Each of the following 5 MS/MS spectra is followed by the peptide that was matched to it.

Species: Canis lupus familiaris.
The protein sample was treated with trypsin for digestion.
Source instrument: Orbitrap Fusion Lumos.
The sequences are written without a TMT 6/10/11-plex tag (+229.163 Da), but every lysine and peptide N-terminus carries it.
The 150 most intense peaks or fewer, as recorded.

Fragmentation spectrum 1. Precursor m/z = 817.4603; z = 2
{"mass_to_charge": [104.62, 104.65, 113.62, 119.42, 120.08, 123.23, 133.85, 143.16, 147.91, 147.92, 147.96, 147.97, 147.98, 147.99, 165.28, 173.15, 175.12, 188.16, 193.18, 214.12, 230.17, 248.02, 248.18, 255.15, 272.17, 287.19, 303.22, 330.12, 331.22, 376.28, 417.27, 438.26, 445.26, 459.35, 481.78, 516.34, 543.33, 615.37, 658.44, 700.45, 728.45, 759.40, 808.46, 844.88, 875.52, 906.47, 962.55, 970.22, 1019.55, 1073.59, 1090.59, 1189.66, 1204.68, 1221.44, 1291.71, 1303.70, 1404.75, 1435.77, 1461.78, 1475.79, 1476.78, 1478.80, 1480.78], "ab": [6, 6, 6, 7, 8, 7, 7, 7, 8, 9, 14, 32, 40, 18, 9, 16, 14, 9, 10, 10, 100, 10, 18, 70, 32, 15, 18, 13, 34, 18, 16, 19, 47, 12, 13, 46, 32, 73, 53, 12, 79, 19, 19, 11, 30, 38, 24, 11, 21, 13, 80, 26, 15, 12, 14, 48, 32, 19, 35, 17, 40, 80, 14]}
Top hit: TNVAIFSELSAPR
Confidence: almost certain
Calculated mass: 1632.9038 Da; Bonds covered: 12 of 12; Protein: G protein-coupled receptor class C group 5 member A (GPRC5A, A0A8C0RLU4)
Identified fragments:
230.17	whole tag
1090.59	y10
728.45	b5
615.37	b4
255.15	y2-NH3
1303.70	y12
445.26	b2
516.34	a3
906.47	y8
331.22	b1
543.33	y5
272.17	y2
875.52	b6
1189.66	y11
962.55	b7
1019.55	y9
808.46	parent-H2O^2
759.40	y7
303.22	a1
417.27	a2
1204.68	b9
175.12	y1
1291.71	b10
1073.59	b8-H2O
700.45	a5
214.12	internal-NV
120.08	imm. F

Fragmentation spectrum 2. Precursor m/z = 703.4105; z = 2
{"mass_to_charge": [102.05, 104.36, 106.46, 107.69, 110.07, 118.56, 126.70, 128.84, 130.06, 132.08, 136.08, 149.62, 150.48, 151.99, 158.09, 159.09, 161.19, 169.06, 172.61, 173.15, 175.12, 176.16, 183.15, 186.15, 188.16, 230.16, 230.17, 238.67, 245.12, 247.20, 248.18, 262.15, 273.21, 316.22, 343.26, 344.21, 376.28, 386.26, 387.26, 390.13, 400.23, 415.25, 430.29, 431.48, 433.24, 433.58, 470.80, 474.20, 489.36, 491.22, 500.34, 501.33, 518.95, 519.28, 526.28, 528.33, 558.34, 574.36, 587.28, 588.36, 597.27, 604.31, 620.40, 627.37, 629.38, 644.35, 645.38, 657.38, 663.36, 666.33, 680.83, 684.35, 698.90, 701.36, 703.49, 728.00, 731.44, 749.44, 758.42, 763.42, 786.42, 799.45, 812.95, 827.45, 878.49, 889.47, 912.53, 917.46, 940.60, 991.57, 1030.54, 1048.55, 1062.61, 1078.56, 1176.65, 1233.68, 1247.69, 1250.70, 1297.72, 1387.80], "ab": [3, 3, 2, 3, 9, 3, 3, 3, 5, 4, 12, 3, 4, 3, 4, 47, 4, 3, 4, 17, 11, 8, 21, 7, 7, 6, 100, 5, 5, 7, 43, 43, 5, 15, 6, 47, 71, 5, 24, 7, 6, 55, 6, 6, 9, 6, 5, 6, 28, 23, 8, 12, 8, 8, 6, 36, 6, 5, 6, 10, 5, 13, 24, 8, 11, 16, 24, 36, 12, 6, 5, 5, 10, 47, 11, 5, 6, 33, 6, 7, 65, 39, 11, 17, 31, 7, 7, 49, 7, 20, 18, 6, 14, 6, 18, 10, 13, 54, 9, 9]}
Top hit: NAIEEMIK
Confidence: almost certain
Calculated mass: 1404.8052 Da; Bonds covered: 7 of 7
Identified fragments:
230.17	whole tag
376.28	y1
786.42	b5
415.25	b2
917.46	b6
344.21	b1
657.38	b4
528.33	b3
749.44	y4
878.49	y5
489.36	y2
620.40	y3
387.26	a2
991.57	y6
1030.54	b7
316.22	a1
1062.61	y7
629.38	a4
500.34	a3
889.47	a6
390.13	internal-EEM
758.42	a5
731.44	y4-H2O
102.05	imm. E

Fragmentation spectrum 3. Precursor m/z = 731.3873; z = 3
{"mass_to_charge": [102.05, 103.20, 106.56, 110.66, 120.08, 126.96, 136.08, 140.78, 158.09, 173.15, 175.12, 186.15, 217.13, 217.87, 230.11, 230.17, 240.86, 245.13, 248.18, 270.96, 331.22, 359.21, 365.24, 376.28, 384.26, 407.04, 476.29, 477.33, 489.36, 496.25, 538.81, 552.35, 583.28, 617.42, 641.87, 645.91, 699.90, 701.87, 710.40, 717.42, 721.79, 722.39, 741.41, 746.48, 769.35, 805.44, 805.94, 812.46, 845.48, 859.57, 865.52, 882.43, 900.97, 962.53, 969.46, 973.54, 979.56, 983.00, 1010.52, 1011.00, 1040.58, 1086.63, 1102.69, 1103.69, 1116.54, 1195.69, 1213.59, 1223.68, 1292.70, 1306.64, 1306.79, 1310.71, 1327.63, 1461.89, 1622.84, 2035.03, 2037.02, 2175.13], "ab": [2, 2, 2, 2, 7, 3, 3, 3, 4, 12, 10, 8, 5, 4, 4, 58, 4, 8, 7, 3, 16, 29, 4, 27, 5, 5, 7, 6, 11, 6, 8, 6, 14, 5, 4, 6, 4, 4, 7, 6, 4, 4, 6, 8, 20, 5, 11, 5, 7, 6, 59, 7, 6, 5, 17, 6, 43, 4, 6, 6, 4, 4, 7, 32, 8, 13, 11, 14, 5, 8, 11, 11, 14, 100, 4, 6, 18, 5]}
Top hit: YKDNPFSLGESFSSR
Confidence: almost certain
Calculated mass: 2191.1315 Da; Bonds covered: 9 of 14
Identified fragments:
865.52	b3
230.17	whole tag
979.56	b4
769.35	y7
969.46	y9
1223.68	b6
583.28	y5
1327.63	y12
1195.69	a6
1213.59	y11
1310.71	b7
175.12	y1
538.81	b5^2
245.13	y2-NH3
1116.54	y10
120.08	imm. F
882.43	y8
496.25	y4
805.44	b10^2
962.53	b4-NH3
1292.70	b7-H2O
365.24	a1
158.09	y1-NH3
136.08	imm. Y
102.05	imm. E

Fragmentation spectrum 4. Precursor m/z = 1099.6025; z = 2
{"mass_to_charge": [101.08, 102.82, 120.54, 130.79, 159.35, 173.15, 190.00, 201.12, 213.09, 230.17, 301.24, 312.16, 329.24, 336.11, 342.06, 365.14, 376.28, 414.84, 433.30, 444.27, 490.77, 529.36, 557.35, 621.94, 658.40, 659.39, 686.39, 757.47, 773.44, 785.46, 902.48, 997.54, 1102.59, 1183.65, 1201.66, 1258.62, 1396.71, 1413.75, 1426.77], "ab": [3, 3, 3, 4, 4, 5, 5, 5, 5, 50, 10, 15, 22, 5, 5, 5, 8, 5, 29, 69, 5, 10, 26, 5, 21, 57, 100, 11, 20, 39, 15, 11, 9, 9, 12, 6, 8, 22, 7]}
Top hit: VDIEVPDVSIENPEGK
Confidence: almost certain
Calculated mass: 2197.1884 Da; Bonds covered: 13 of 15; Protein: AHNAK nucleoprotein (AHNAK, A0A8C0MJ24)
Identified fragments:
686.39	b4
444.27	b2
659.39	y4
230.17	whole tag
785.46	b5
433.30	y2
557.35	b3
1413.75	y11
329.24	b1
658.40	a4
773.44	y5
312.16	internal-VPD
902.48	y6
1201.66	y9
757.47	a5
997.54	b7
529.36	a3
301.24	a1
1183.65	b9
1102.59	y8
376.28	y1
1396.71	y11-NH3
213.09	internal-PD
201.12	internal-SI

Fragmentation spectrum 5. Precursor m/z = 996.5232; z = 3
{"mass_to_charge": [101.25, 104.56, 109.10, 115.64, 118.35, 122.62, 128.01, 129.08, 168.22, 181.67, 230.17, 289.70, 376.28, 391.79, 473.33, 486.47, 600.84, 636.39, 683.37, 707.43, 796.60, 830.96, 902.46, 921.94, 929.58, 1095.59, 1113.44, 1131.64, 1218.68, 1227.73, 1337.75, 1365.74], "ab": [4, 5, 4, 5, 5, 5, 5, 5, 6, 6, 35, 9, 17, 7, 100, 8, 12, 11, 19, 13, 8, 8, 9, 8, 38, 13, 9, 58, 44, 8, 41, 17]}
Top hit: KLNDSDSFPGGTGSAASTEAYPK
Confidence: highly likely
Calculated mass: 2986.5492 Da; Bonds covered: 9 of 22
Identified fragments:
473.33	y2
1131.64	b6
1218.68	b7
1337.75	a8
929.58	b4
230.17	whole tag
683.37	b8^2
1365.74	b8
376.28	y1
707.43	y4
1095.59	y8
600.84	b7-H2O^2
636.39	y3
902.46	b14-H2O^2